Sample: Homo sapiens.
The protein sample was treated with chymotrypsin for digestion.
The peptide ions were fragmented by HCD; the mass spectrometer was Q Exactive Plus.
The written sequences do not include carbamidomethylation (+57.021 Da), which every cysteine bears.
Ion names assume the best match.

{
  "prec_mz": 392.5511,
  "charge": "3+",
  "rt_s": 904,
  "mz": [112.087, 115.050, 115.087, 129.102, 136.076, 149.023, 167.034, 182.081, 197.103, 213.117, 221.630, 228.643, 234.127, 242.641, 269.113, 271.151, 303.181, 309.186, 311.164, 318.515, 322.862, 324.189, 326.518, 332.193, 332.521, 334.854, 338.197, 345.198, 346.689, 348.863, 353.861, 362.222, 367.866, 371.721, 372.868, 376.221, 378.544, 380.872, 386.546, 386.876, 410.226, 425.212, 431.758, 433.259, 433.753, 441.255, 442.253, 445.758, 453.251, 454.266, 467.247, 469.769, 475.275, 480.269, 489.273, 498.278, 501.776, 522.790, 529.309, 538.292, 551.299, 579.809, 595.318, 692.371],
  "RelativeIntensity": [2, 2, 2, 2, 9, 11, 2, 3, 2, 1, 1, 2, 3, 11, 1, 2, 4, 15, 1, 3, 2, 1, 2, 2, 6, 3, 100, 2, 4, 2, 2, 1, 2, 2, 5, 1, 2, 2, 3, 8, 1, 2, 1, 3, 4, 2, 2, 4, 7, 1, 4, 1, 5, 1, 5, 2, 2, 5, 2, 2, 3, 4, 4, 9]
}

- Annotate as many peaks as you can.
  immonium R-NH3 112.087; b2 115.050; immonium Y 136.076; y1 182.081; b5-NH3^2 234.127; b5^2 242.641; y2 269.113; b3 271.151; b7-NH3^2 311.164; y6^2 346.689; b8^2 376.221; precursor-H2O^3 386.546; precursor-NH3^3 386.876; y3 425.212; b9-NH3^2 445.758; y8^2 453.251; b9^2 454.266; b5-NH3 467.247; b10-NH3^2 489.273; y9-NH3^2 522.790; y4 538.292; y10-NH3^2 551.299; y5 595.318; y6 692.371

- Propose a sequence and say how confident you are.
  GGRGRPGIRSY (near certain, 99%)

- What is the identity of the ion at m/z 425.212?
  That's y3 at m/z 425.212, in other words the last 3 residues (RSY), charge 1+.

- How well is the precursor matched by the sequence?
  Error -0.4 ppm vs. calculated m/z 392.5513.